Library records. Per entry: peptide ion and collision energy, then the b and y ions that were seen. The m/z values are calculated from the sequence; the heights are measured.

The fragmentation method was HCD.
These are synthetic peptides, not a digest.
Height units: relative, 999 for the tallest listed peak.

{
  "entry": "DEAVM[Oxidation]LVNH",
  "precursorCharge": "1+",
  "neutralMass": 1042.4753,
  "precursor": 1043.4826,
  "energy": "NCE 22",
  "peak_list": [[270.120, 440, "y2"], [316.114, 50, "b3"], [369.188, 270, "y3"], [415.182, 60, "b4"], [482.272, 210, "y4"], [562.218, 230, "b5"], [629.308, 300, "y5"], [675.302, 549, "b6"], [728.376, 100, "y6"], [774.370, 999, "b7"], [799.413, 200, "y7"], [888.413, 350, "b8"], [928.456, 210, "y8"]]
}

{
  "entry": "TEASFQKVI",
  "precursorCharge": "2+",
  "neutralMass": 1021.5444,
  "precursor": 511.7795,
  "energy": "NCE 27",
  "peak_list": [[132.102, 170, "y1"], [231.098, 999, "b2"], [231.170, 100, "y2"], [302.135, 230, "b3"], [359.265, 170, "y3"], [487.324, 140, "y4"], [634.392, 140, "y5"], [721.424, 320, "y6"], [792.461, 769, "y7"], [891.457, 80, "b8"], [921.504, 70, "y8"]]
}

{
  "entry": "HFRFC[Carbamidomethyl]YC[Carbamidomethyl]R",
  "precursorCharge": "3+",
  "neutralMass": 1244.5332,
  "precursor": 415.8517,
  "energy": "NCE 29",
  "peak_list": [[175.119, 100, "y1"], [221.121, 30, "b3++"], [285.135, 40, "b2"], [335.150, 80, "y2"], [374.671, 20, "b5++"], [456.203, 20, "b6++"], [481.210, 110, "y6++"], [498.213, 100, "y3"], [554.744, 999, "y7++"], [588.304, 20, "b4"], [658.244, 60, "y4"], [805.312, 100, "y5"]]
}

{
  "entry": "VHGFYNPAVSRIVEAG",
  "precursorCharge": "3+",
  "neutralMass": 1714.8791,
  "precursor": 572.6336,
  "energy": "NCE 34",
  "peak_list": [[147.076, 200, "y2"], [237.135, 400, "b2"], [276.119, 30, "y3"], [294.156, 160, "b3"], [359.669, 90, "b6++"], [408.195, 90, "b7++"], [441.224, 130, "b4"], [443.714, 10, "b8++"], [499.785, 40, "y10++"], [604.288, 150, "b5"], [614.815, 80, "b11++"], [644.373, 40, "y6"], [671.357, 110, "b12++"], [718.331, 999, "b6"], [720.891, 50, "b13++"], [731.405, 350, "y7"], [785.412, 80, "b14++"], [830.473, 729, "y8"], [886.421, 50, "b8"], [901.510, 120, "y9"], [998.563, 70, "y10"]]
}

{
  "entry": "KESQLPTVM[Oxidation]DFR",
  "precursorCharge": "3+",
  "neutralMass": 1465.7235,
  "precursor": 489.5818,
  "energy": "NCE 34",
  "peak_list": [[175.119, 200, "y1"], [237.121, 30, "b4++"], [258.145, 90, "b2"], [292.628, 10, "y4++"], [293.663, 10, "b5++"], [322.187, 999, "y2"], [342.163, 30, "y5++"], [345.177, 30, "b3"], [392.714, 20, "b7++"], [437.214, 200, "y3"], [441.213, 220, "y7++"], [473.235, 310, "b4"], [584.250, 420, "y4"], [586.320, 460, "b5"], [683.318, 220, "y5"], [784.366, 170, "y6"], [881.419, 170, "y7"], [883.488, 20, "b8"]]
}

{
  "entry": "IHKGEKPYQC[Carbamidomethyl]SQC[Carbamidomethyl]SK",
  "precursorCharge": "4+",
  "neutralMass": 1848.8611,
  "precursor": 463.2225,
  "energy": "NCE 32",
  "peak_list": [[147.113, 260, "y1"], [234.145, 280, "y2"], [251.150, 679, "b2"], [318.512, 40, "b8+++"], [347.206, 70, "b6++"], [361.198, 130, "b9+++"], [379.245, 60, "b3"], [385.152, 80, "y6++"], [394.175, 999, "y3"], [414.541, 80, "b10+++"], [443.552, 40, "b11+++"], [477.264, 100, "b8++"], [522.234, 400, "y4"], [541.293, 400, "b9++"], [565.309, 70, "b5"], [579.239, 40, "y9++"], [579.600, 669, "y14+++"], [609.266, 909, "y5"], [621.308, 200, "b10++"], [664.824, 200, "b11++"], [693.404, 80, "b6"], [728.854, 80, "b12++"], [736.319, 130, "y12++"], [769.297, 490, "y6"], [800.366, 110, "y13++"], [953.520, 50, "b8"], [1157.471, 70, "y9"]]
}

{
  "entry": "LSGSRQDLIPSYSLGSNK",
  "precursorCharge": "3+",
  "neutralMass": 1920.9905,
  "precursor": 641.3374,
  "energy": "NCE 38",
  "peak_list": [[147.113, 50, "y1"], [201.123, 80, "b2"], [258.145, 20, "b3"], [261.156, 80, "y2"], [348.188, 60, "y3"], [372.685, 30, "b7++"], [405.209, 200, "y4"], [476.740, 60, "y9++"], [501.278, 50, "b5"], [518.293, 100, "y5"], [605.325, 170, "y6"], [629.337, 40, "b6"], [744.363, 999, "b7"], [768.389, 130, "y7"], [855.421, 180, "y8"], [857.448, 609, "b8"], [952.473, 260, "y9"], [970.532, 150, "b9"]]
}

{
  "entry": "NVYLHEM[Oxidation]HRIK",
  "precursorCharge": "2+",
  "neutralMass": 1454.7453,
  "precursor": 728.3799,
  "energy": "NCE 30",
  "peak_list": [[147.113, 217, "y1"], [214.119, 739, "b2"], [260.197, 87, "y2"], [377.182, 956, "b3"], [416.298, 87, "y3"], [483.751, 391, "y7++"], [490.266, 87, "b4"], [540.293, 261, "y8++"], [553.357, 217, "y4"], [598.785, 217, "b9++"], [621.824, 999, "y9++"], [627.325, 217, "b5"], [655.327, 261, "b10++"], [671.358, 261, "y10++"], [700.392, 217, "y5"], [756.367, 217, "b6"], [829.435, 391, "y6"], [966.494, 695, "y7"], [1079.578, 304, "y8"], [1242.641, 217, "y9"]]
}

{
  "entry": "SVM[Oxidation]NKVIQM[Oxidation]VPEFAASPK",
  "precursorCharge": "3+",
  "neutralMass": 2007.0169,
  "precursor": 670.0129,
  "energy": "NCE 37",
  "peak_list": [[147.113, 200, "y1"], [187.108, 250, "b2"], [244.166, 380, "y2"], [331.198, 220, "y3"], [334.143, 60, "b3"], [402.235, 40, "y4"], [423.721, 150, "y8++"], [458.750, 40, "b8++"], [473.272, 120, "y5"], [576.281, 50, "b5"], [620.340, 180, "y6"], [675.349, 220, "b6"], [749.383, 150, "y7"], [788.433, 70, "b7"], [846.436, 999, "y8"], [916.492, 50, "b8"], [945.504, 100, "y9"]]
}

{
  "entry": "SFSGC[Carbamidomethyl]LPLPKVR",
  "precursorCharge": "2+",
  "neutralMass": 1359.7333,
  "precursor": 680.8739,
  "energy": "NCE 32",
  "peak_list": [[175.119, 90, "y1"], [235.108, 140, "b2"], [274.187, 20, "y2"], [322.140, 40, "b3"], [355.240, 50, "y6++"], [411.782, 20, "y7++"], [491.797, 20, "y8++"], [499.335, 220, "y4"], [520.308, 30, "y9++"], [539.192, 30, "b5"], [563.824, 70, "y10++"], [612.419, 40, "y5"], [637.358, 20, "y11++"], [709.472, 999, "y6"], [822.556, 160, "y7"], [862.413, 10, "b8"], [982.587, 100, "y8"], [1039.608, 120, "y9"], [1126.640, 240, "y10"], [1186.629, 20, "b11"]]
}

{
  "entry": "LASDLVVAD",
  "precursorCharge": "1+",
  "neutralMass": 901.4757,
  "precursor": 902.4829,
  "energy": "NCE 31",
  "peak_list": [[185.128, 20, "b2"], [205.082, 20, "y2"], [272.160, 30, "b3"], [304.150, 30, "y3"], [387.187, 390, "b4"], [403.219, 50, "y4"], [500.271, 490, "b5"], [516.303, 10, "y5"], [599.340, 999, "b6"], [698.408, 420, "b7"], [718.362, 10, "y7"], [769.445, 150, "b8"]]
}

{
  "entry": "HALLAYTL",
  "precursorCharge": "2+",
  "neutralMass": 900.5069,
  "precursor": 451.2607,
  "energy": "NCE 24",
  "peak_list": [[132.102, 440, "y1"], [209.103, 60, "b2"], [233.150, 579, "y2"], [322.187, 40, "b3"], [335.190, 50, "b6++"], [385.713, 200, "b7++"], [396.213, 20, "y3"], [435.271, 100, "b4"], [506.309, 549, "b5"], [669.372, 999, "b6"], [770.420, 390, "b7"]]
}

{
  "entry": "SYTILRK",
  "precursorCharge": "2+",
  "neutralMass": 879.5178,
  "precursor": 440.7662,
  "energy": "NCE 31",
  "peak_list": [[147.113, 30, "y1"], [251.103, 200, "b2"], [303.214, 40, "y2"], [315.719, 110, "y5++"], [352.150, 70, "b3"], [367.713, 30, "b6++"], [397.250, 70, "y6++"], [416.298, 240, "y3"], [529.382, 290, "y4"], [630.430, 999, "y5"], [734.420, 20, "b6"], [793.493, 20, "y6"]]
}